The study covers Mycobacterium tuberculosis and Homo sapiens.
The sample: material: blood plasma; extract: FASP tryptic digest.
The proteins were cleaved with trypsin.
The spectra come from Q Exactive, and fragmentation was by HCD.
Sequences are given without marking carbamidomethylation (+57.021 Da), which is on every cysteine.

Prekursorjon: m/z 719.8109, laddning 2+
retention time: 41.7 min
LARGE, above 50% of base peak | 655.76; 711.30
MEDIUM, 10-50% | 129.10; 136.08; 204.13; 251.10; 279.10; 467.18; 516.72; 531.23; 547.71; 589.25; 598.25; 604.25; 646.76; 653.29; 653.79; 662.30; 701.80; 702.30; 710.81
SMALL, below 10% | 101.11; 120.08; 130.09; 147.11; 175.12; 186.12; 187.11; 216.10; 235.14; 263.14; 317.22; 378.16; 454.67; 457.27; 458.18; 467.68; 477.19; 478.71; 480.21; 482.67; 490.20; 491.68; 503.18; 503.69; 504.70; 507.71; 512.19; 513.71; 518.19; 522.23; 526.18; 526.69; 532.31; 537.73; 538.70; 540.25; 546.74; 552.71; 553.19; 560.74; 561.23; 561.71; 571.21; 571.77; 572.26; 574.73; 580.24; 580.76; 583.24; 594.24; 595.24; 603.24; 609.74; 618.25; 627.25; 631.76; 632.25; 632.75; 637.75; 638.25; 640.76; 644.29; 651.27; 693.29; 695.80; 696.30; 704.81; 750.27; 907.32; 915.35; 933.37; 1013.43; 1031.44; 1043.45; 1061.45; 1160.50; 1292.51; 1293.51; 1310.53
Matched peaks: y1 at 147.11, y2 at 204.13, y3 at 317.22, y6 at 532.31, y10 at 1061.45, y10(2+) at 531.23, y11(2+) at 580.76, y12(2+) at 662.30, b2 at 279.10, b3 at 378.16, b7 at 907.32, b12 at 1292.51, y1-H2O at 129.10, y1-NH3 at 130.09, y2-H2O at 186.12, y2-NH3 at 187.11, y5-H2O at 457.27, y9-H2O(2+) at 478.71, y10-H2O at 1043.45, y10-H2O(2+) at 522.23, y11-H2O(2+) at 571.77, y12-H2O(2+) at 653.29, a2 at 251.10, precursor-H2O(2+) at 710.81, internal GSA at 216.10, imm. K at 101.11, imm. F at 120.08, imm. Y at 136.08, y12-H2O(2+) M+1 at 653.79, precursor-H2O(2+) M+1 at 711.30, b12 M+1 at 1293.51
Top candidate: DYVSQFEGSALGK with a calcium ion in place of two protons (+37.947 Da) (unlocalised)
Est. probability: 90%
Species: Homo sapiens